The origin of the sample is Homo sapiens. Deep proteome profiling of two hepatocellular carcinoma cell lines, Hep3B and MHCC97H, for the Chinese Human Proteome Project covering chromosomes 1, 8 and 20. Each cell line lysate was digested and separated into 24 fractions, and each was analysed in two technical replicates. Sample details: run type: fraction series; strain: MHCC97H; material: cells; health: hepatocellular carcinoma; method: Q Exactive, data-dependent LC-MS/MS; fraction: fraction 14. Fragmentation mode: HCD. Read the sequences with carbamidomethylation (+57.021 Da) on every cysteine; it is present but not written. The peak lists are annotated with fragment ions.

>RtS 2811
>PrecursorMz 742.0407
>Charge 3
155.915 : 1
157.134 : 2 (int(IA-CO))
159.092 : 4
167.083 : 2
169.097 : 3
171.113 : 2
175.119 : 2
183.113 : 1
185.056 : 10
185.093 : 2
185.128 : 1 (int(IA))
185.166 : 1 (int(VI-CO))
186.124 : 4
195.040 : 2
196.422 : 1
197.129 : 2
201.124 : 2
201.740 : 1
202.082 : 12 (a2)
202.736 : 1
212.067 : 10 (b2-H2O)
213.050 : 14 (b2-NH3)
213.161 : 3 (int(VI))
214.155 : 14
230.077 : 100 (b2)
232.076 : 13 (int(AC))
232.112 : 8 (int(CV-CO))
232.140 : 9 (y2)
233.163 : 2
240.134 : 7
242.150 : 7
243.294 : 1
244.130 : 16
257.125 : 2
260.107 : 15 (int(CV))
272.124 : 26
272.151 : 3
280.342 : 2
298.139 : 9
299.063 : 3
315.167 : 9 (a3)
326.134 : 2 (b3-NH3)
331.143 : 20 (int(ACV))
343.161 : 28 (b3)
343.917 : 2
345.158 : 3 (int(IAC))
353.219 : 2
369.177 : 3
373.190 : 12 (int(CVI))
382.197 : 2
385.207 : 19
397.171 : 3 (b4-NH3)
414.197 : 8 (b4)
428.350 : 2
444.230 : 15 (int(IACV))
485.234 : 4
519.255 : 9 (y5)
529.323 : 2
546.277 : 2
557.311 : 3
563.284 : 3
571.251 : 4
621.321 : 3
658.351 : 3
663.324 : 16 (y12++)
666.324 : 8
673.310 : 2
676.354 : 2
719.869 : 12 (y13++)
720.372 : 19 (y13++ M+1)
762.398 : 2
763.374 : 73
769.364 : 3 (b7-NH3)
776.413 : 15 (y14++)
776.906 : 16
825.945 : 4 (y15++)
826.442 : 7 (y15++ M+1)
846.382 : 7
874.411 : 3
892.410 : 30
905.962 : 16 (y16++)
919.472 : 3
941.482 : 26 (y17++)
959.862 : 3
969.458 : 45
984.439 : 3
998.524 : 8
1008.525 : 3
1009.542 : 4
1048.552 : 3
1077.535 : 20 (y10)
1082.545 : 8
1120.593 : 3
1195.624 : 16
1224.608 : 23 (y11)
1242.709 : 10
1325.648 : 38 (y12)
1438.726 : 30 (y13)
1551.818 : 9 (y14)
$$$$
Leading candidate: DNIACVILTFKEPFGTEGRG
ID confidence: 98%
Competing matches: -
Mass error: +0.4 ppm | Backbone bonds with an ion: 11 of 19 | Organism: Homo sapiens | Observed mass: 2223.100 Da